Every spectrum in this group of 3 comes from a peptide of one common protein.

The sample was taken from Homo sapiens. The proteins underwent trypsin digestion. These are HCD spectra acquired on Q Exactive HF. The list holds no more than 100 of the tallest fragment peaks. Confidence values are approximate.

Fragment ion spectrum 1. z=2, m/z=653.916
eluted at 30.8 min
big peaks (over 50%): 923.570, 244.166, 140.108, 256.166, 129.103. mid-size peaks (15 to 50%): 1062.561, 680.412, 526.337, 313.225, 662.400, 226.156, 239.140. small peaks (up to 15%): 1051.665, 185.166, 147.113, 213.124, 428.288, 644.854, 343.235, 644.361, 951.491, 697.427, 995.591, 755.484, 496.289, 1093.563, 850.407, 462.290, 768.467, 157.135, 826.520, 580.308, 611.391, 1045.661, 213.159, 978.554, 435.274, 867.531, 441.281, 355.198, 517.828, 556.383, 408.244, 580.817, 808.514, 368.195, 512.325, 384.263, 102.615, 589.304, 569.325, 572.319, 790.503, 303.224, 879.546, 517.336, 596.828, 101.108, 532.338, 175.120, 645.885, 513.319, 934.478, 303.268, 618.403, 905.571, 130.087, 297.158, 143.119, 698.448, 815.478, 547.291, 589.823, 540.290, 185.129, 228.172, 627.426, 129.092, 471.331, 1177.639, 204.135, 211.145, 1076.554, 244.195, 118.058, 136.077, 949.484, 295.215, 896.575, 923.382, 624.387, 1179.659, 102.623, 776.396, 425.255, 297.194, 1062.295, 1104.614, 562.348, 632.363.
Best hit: AK(prop)KPAGAAKK(prop)PK
ID confidence: probable
Ions assigned:
101.108  immonium K
129.103  y1-H2O
130.087  y1-NH3
147.113  y1
226.156  y2-H2O
228.172  a2
239.140  b2-NH3
244.166  y2
256.166  b2
297.158  internal PAGA
297.194  internal KPA
313.225  internal K(prop)K
368.195  internal PAGAA
384.263  b3
428.288  y3
462.290  y9++
496.289  internal PAGAAK
517.828  y10-NH3++
526.337  y10++
532.338  b10++
556.383  y4
618.403  y11++
627.426  y5
662.400  b7-H2O
680.412  b7
755.484  y7
826.520  y8
879.546  b9
923.570  y9
1045.661  b10-H2O
1051.665  y10

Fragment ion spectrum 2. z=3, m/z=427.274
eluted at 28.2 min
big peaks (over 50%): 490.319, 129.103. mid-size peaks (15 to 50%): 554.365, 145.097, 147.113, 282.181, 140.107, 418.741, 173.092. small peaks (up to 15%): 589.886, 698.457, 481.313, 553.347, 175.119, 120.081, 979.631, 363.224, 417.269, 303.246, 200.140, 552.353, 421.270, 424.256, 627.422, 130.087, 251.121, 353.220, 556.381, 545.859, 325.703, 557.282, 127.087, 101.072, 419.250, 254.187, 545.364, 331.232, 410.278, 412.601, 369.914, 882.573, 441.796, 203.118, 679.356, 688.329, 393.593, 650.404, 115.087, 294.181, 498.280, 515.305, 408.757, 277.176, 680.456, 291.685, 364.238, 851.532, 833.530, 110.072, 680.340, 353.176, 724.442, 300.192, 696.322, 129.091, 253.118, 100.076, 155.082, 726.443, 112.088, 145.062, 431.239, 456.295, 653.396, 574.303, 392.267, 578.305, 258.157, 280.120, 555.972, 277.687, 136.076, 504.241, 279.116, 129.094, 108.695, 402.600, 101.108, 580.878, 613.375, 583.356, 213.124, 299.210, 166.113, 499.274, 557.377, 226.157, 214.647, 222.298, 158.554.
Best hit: TAKPK(prop)AAKPK(prop)K
ID confidence: probable
Ions assigned:
101.108  immonium K
129.103  y1-H2O
130.087  y1-NH3
145.097  a2
147.113  y1
155.082  b2-H2O
173.092  b2
200.140  internal AK
214.647  y3++
226.157  internal KP
254.187  internal PK(prop)-CO
282.181  internal PK(prop)
291.685  b5++
331.232  y2
353.220  internal PK(prop)A
369.914  y9+++
393.593  y10+++
410.278  y3-H2O
421.270  p-H2O+++
424.256  internal PK(prop)AA
441.796  y7++
481.313  internal AKPK(prop)
490.319  y8++
545.859  y9-NH3++
552.353  internal PK(prop)AAK
554.365  y9++
556.381  y4
589.886  y10++
627.422  y5
653.396  b6
698.457  y6
724.442  b7
882.573  y7
979.631  y8

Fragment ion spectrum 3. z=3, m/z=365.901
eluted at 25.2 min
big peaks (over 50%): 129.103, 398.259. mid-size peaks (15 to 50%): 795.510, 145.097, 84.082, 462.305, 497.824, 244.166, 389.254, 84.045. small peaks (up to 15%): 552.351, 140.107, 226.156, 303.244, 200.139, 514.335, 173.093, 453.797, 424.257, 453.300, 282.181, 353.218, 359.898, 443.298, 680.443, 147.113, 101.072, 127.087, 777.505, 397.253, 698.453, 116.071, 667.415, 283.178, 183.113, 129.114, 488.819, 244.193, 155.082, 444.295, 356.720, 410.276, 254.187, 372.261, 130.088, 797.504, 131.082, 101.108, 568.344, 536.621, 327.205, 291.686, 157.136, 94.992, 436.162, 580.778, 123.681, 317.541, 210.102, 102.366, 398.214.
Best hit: TAKPK(prop)AAKPK
ID confidence: probable
Ions assigned:
84.082  immonium K-NH3
101.108  immonium K
129.103  y1-H2O
130.088  y1-NH3
145.097  a2
147.113  y1
155.082  b2-H2O
173.093  b2
200.139  internal AK
226.156  y2-H2O
244.166  y2
254.187  internal PK(prop)-CO
282.181  internal PK(prop)
283.178  b3-H2O
291.686  b5++
327.205  b6++
353.218  internal PK(prop)A
359.898  p-H2O+++
372.261  y3
398.259  y7++
410.276  internal KPK(prop)
424.257  internal PK(prop)AA
443.298  y4
453.797  y8-NH3++
462.305  y8++
497.824  y9++
514.335  y5
552.351  internal PK(prop)AAK
698.453  y6
795.510  y7

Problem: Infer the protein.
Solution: Histone H1.4 (H1-4, P10412).

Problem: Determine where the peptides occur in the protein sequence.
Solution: AKKPAGAAKKPK (128-139), TAKPKAAKPK (203-212), TAKPKAAKPKK (203-213).

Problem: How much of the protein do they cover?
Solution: 23 of its 219 residues (11%).